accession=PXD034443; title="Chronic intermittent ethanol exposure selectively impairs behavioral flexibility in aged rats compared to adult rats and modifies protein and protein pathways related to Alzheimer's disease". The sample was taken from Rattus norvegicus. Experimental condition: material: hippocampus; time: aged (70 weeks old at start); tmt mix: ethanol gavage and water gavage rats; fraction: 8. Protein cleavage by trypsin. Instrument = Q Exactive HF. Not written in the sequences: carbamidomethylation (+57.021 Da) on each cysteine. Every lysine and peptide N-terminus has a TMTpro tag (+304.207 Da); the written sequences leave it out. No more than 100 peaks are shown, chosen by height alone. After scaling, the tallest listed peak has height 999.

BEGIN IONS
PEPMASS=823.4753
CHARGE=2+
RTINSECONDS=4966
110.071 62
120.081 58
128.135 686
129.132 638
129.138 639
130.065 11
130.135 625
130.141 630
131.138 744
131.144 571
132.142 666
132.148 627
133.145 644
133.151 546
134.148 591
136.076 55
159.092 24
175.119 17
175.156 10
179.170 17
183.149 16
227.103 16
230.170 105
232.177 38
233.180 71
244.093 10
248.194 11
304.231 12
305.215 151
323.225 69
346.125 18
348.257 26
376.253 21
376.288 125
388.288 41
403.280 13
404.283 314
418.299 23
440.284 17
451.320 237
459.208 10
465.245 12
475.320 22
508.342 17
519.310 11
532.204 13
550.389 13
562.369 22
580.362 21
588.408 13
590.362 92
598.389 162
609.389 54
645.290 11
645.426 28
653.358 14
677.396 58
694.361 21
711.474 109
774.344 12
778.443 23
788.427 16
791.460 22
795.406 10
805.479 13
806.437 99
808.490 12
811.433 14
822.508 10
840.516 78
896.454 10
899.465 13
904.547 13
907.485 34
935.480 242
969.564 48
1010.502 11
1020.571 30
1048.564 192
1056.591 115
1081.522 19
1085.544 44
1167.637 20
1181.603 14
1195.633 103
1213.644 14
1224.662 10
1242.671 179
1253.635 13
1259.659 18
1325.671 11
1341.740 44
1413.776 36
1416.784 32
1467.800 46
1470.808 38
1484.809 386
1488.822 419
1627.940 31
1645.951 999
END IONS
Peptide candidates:
#1 VWSEELFK (99%)
PTMs: only the fixed ones; Molecular formula: C66[13C]14H122N12[15N]4O20; Calculated mass: 1644.9372 Da; Intensity explained: 84%; Bonds covered: 7 of 7; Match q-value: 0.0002; From protein: 1-phosphatidylinositol 4,5-bisphosphate phosphodiesterase beta-3 (Plcb3, Q99JE6); Organism: Rattus norvegicus; Neutral mass: 1644.936 Da; Order taken from the database: none
Annotation: 120.081 (imm F); 128.135 (reporter); 129.132 (reporter); 129.138 (reporter); 130.135 (reporter); 130.141 (reporter); 131.138 (reporter); 131.144 (reporter); 132.142 (reporter); 132.148 (reporter); 133.145 (reporter); 133.151 (reporter); 134.148 (reporter); 159.092 (imm W); 305.215 (tag ion); 346.125 (int(SEE)); 376.288 (a1); 404.283 (b1); 451.320 (y1); 459.208 (int(SEEL)); 532.204 (int(WSEE)); 562.369 (a2); 590.362 (b2); 598.389 (y2); 677.396 (b3); 711.474 (y3); 778.443 (a4); 788.427 (b4-H2O); 806.437 (b4); 822.508 (y4-H2O); 840.516 (y4); 907.485 (a5); 935.480 (b5); 969.564 (y5); 1020.571 (a6); 1048.564 (b6); 1056.591 (y6); 1167.637 (a7); 1195.633 (b7); 1224.662 (y7-H2O); 1242.671 (y7); 1645.951 (precursor)